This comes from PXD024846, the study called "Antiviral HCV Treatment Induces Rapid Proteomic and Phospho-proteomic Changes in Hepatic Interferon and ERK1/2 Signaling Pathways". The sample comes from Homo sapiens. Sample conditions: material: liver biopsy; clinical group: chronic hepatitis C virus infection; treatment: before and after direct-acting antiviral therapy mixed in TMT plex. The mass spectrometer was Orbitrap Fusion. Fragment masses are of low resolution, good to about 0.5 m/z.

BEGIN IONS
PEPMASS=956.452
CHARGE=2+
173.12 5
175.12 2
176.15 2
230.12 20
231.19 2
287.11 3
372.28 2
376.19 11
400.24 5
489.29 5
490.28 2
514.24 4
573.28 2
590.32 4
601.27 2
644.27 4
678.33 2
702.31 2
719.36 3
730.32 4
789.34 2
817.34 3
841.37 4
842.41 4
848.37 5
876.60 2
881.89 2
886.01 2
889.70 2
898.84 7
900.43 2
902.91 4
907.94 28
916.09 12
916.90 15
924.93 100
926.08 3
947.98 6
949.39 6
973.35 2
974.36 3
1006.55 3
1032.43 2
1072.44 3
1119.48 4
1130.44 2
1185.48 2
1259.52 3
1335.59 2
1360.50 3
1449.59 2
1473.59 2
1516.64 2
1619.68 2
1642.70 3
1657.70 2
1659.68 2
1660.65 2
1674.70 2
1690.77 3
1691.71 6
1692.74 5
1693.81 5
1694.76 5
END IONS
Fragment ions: none made
Possible peptides: unassigned
Neutral mass: 1910.889 Da